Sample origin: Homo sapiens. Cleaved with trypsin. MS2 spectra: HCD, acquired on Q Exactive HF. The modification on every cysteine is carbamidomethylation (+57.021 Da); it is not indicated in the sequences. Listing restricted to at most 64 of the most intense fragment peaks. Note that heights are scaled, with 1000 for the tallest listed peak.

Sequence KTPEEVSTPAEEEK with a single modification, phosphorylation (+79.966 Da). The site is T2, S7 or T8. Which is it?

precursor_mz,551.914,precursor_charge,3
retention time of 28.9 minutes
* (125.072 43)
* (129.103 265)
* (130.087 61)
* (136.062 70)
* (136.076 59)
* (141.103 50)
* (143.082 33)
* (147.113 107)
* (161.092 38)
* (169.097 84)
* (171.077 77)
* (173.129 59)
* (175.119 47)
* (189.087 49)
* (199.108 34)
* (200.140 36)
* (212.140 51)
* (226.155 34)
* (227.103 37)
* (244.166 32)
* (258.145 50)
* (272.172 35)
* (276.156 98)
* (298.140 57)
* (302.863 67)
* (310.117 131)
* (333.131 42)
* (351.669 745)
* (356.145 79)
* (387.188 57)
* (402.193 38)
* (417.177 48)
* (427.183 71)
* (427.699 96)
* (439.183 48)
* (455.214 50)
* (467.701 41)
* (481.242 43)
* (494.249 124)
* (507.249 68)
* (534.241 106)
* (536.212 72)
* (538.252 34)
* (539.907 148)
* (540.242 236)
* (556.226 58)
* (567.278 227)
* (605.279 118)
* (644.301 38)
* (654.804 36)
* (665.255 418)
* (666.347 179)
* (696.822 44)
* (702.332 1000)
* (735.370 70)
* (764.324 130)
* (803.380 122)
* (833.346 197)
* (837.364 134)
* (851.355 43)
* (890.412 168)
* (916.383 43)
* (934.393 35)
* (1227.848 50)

On the basis of b2 at 310.117, b5 at 665.255 and y8 at 890.412, the site that fits is T2, not S7. The ions b2 at 310.117, b5 at 665.255 and y8 at 890.412 fit T2 and not T8. The site turns out to be T2: KT[+79.9663]PEEVSTPAEEEK.

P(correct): 0.99
Peaks accounted for: 147.11 y1 +K, 276.16 y2 +E, 534.24 y4 +EE, 605.28 y5 +A, 702.33 y6 +P, 351.67 y6(2+), 803.38 y7 +T, 402.19 y7(2+), 890.41 y8 +S, 310.12 b2 +KT[+79.9663], 536.21 b4 +PE, 665.26 b5 +E, 333.13 b5(2+), 764.32 b6 +V, 851.36 b7 +S, 129.10 y1-18, 130.09 y1-17, 258.15 y2-18, 387.19 y3-18, 212.14 b2-98, 567.28 b5-98, 666.35 b6-98, 833.35 b7-18, 417.18 b7-18(2+), 934.39 b8-18, 467.70 b8-18(2+), 141.10 internal-PA-28, 161.09 internal-ST-28, 169.10 internal-PA, 171.08 internal-ST-18, 189.09 internal-ST, 199.11 internal-TP, 227.10 internal-PE, 298.14 internal-PAE, 356.15 internal-PEE, 427.18 internal-PAEE, 455.21 internal-PEEV, 556.23 internal-PAEEE